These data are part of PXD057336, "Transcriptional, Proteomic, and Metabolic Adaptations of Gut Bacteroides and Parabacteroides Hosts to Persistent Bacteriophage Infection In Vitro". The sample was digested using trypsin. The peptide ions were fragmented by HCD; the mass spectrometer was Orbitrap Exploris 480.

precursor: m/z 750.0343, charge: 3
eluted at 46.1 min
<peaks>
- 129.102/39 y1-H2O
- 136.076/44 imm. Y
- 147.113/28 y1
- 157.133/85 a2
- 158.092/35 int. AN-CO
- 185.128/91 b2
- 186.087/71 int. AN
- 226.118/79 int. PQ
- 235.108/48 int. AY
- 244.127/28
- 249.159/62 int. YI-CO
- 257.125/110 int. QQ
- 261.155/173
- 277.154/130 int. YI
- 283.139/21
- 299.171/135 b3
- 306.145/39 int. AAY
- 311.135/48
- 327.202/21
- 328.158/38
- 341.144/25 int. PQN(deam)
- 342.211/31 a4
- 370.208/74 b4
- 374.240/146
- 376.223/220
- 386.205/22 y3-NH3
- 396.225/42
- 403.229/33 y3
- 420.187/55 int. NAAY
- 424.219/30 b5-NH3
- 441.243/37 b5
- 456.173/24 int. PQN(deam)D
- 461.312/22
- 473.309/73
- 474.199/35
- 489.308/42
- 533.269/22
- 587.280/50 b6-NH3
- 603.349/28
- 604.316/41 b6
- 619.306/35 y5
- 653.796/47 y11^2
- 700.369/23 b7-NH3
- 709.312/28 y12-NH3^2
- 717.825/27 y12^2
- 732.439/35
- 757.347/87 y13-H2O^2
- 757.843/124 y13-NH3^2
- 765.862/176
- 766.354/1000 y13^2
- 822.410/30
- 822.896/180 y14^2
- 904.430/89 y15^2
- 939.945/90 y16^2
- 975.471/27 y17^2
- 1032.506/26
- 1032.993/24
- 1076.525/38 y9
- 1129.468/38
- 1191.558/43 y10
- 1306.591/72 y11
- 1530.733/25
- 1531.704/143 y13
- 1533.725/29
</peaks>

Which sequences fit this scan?
LANAAYIPQN(deam)DNTNKTDQQK (near certain, 98%)

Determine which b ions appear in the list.
b2, b3, b4, b5 and b6.

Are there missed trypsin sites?
1, C-terminal to K15.

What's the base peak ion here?
Ion y13^2 is the peak at m/z 766.354: the last 13 residues (PQNDNTNKTDQQK), charge 2+.